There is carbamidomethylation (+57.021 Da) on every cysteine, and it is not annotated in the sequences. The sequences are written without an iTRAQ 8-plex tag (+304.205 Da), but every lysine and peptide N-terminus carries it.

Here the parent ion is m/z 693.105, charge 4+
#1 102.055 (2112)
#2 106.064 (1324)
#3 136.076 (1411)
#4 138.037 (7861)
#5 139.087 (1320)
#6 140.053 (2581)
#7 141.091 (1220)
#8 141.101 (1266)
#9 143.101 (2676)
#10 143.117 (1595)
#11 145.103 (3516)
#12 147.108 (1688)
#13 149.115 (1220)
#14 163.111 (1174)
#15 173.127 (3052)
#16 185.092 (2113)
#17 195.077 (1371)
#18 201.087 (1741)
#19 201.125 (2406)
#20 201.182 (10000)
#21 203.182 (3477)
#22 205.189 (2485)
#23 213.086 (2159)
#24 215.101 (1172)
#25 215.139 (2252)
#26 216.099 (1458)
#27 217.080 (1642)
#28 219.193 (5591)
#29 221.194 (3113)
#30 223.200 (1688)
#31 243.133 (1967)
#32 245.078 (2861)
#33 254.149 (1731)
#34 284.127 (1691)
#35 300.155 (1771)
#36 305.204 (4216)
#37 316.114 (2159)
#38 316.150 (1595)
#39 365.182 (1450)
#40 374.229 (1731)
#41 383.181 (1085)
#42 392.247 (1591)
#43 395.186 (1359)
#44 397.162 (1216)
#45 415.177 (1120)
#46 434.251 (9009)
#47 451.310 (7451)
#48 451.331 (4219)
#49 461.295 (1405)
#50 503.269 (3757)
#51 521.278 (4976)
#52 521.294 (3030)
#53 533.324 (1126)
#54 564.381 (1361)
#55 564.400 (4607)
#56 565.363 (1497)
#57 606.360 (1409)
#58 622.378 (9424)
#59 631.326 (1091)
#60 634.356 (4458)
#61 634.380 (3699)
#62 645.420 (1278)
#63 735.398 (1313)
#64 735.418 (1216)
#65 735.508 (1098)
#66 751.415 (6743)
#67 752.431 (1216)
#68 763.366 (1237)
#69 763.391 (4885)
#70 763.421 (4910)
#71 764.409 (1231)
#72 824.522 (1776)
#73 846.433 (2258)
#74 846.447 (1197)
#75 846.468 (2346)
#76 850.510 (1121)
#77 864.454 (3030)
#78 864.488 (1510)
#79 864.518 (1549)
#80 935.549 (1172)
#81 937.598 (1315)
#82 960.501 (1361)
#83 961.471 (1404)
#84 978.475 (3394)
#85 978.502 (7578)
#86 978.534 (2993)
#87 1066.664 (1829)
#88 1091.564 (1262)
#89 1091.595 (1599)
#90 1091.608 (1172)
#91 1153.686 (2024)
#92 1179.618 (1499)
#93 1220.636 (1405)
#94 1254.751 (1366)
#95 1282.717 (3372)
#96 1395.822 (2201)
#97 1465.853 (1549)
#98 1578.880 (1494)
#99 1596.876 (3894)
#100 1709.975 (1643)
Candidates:
  ESLETNLEGLTVDEALEGNK, probability 0.50
  ESLETNLEGLTVDEAIEGNK, probability 0.50
These differ only by I and L, which have the same mass.
Observed mass: 2768.391 Da
Interpreted peaks (first sequence):
  102.055 imm(E)
  300.155 int LEG
  316.114 int DEA
  316.150 int TVD
  434.251 b1
  451.310 y1
  503.269 b2-H2O
  521.294 b2
  565.363 y2
  622.378 y3
  631.326 y9-NH3++
  634.380 b3
  735.418 a4
  751.415 y4
  763.421 b4
  846.447 b5-H2O
  864.454 b5
  864.518 y5
  935.549 y6
  960.501 b6-H2O
  961.471 b6-NH3
  978.502 b6
  1091.595 b7
  1179.618 y8
  1220.636 b8

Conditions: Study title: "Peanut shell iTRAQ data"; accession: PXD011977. Organism(s): Arachis hypogaea. Sample details: run type: fraction series; material: shell; extract: high-pH reversed-phase peptide fraction; itraq channels: mixed treatment conditions. The proteins were cleaved with trypsin. These spectra were measured on TripleTOF 5600.